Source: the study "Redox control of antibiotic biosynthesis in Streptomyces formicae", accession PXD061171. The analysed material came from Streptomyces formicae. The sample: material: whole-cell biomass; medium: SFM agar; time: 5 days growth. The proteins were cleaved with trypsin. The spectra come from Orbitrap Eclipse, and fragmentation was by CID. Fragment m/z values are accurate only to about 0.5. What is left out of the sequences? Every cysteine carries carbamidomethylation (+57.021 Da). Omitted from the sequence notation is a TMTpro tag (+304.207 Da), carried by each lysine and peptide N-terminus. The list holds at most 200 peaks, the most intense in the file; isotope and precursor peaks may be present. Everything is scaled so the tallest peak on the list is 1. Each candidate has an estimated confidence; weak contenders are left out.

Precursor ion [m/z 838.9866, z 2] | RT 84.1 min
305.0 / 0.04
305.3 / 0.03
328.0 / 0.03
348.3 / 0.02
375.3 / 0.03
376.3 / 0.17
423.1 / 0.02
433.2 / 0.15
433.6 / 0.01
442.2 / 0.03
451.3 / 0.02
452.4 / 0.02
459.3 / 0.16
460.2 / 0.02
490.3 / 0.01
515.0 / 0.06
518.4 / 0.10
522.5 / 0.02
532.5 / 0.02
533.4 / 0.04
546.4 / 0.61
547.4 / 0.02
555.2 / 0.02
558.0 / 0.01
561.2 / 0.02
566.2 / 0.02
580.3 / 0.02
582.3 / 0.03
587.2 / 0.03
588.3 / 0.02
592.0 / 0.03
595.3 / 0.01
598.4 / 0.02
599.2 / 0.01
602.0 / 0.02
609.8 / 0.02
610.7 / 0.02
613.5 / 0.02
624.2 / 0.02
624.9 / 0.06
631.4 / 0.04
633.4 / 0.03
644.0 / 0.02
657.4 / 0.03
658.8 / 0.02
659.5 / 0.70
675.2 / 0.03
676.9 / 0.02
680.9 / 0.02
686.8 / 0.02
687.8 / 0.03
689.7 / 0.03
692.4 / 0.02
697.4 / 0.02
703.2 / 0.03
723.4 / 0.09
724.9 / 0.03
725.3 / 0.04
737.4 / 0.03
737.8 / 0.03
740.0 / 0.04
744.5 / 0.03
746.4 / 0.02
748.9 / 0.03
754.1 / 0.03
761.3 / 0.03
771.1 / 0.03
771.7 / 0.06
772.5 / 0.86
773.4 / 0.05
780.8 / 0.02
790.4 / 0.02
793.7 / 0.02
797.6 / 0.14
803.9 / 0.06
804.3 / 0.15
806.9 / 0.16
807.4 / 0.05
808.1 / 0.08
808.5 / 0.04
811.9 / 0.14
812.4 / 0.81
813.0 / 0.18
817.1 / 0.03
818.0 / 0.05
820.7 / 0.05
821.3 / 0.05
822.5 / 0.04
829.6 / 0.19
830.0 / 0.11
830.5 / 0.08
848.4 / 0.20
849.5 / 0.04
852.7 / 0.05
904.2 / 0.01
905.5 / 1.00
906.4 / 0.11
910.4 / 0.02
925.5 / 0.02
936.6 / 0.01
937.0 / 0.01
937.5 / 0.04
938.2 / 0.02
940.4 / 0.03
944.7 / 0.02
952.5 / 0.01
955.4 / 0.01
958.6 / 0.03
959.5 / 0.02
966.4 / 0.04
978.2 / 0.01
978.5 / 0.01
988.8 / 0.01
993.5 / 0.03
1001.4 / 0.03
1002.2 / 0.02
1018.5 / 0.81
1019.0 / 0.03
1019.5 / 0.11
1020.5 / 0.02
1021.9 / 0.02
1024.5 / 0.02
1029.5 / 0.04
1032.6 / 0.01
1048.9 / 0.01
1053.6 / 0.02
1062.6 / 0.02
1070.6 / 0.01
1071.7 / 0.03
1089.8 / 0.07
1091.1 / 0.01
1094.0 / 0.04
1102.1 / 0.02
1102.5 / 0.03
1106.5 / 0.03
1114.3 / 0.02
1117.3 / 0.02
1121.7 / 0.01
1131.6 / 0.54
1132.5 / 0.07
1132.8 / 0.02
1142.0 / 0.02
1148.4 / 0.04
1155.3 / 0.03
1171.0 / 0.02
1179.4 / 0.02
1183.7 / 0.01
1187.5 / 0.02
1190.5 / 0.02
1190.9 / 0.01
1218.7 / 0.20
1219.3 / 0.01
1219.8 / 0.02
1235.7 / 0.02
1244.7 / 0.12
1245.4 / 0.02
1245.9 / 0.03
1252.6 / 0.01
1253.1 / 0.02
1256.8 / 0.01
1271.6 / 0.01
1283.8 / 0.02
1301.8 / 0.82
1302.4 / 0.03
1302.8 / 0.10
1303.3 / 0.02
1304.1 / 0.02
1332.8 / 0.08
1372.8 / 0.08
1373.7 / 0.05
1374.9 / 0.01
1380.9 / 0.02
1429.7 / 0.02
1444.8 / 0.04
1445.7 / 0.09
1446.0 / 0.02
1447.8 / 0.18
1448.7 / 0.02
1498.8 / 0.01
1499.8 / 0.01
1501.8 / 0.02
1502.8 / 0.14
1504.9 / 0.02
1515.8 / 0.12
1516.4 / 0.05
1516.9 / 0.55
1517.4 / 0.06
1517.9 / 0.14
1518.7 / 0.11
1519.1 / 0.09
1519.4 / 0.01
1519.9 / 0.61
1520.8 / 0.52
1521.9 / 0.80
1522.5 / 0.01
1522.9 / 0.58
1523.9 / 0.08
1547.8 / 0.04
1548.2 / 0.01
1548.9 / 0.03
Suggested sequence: AGLILGPYENIGR
Match confidence: very high
Mods: only the fixed ones
Molecular formula: C70[13C]7H126N18[15N]2O21
Monoisotopic mass: 1675.9582 Da
Mass error: +0.3 ppm
Share of listed intensity explained: 44%
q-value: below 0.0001
Source protein: Putative reductase (KY5_2208, A0A291Q6T4)
Position in protein: 150-162
Species: Streptomyces formicae
Measured neutral mass: 1675.959 Da
Ions assigned: [(459.3, "y4"), (588.3, "y5"), (848.4, "y7"), (905.5, "y8"), (1018.5, "y9"), (1131.6, "y10"), (1244.7, "y11"), (1301.8, "y12"), (376.3, "b1"), (433.2, "b2"), (546.4, "b3"), (659.5, "b4"), (772.5, "b5"), (829.6, "b6"), (1089.8, "b8"), (1218.7, "b9"), (1332.8, "b10"), (1502.8, "b12"), (1071.7, "b8-H2O"), (518.4, "a3"), (631.4, "a4"), (744.5, "a5"), (830.0, "prec-H2O++"), (460.2, "y4 isotope"), (547.4, "b3 isotope"), (773.4, "b5 isotope"), (849.5, "y7 isotope"), (906.4, "y8 isotope"), (1132.5, "y10 isotope")]